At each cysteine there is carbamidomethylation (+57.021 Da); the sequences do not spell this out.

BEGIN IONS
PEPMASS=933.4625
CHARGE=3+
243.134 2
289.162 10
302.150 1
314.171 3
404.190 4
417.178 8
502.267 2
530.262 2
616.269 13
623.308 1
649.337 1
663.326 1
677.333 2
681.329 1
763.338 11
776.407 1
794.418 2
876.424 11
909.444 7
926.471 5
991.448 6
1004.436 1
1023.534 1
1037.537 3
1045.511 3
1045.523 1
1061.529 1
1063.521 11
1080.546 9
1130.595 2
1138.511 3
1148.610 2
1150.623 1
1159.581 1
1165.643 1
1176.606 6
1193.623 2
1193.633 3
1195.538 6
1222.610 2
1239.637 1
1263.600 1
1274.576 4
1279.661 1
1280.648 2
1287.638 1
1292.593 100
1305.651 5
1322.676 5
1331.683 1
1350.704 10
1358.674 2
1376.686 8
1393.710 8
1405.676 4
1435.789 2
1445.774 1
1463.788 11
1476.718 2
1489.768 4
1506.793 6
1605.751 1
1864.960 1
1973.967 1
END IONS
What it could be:
1) GLGHTGGTLDK(carb)LEAIPGFDIFPDDNR, probability 0.90
Modified residues: carbamylation on K11 | Monoisotopic mass: 2797.3671 Da | Error: -0.5 ppm | Intensity explained: 79% | Backbone bonds with an ion: 16 of 25 | Residues whose order the peaks leave open: G1-T8, P22-D23, N25-R26
Fragment annotation: {"289.162": "y2", "404.190": "y3", "616.269": "y5", "763.338": "y6", "876.424": "y7", "991.448": "y8", "1138.511": "y9", "1195.538": "y10", "1292.593": "y11", "1405.676": "y12", "1476.718": "y13", "1605.751": "y14", "681.329": "b8", "794.418": "b9", "909.444": "b10", "1080.546": "b11", "1193.623": "b12", "1322.676": "b13", "1393.710": "b14", "1506.793": "b15", "1274.576": "y11-H2O", "663.326": "b8-H2O", "776.407": "b9-H2O", "1063.521": "b11-NH3", "1176.606": "b12-NH3", "1305.651": "b13-NH3", "1376.686": "b14-NH3", "1489.768": "b15-NH3", "243.134": "int LE", "302.150": "int PGF", "314.171": "int LEA", "417.178": "int PGFD", "530.262": "int PGFDI", "677.333": "int PGFDIF"}

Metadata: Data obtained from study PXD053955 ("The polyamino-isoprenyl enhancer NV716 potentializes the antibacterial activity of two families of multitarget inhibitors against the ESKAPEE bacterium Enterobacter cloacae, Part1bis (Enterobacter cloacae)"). Origin (species): Enterobacter cloacae. Conditions of this sample: strain: ATCC 23355; material: cell lysate; extract: streptavidin enrichment of click-labelled proteins. The protease used was trypsin. MS/MS acquired on Q Exactive Plus. The software merged each recognised isotope cluster into one peak at charge 1.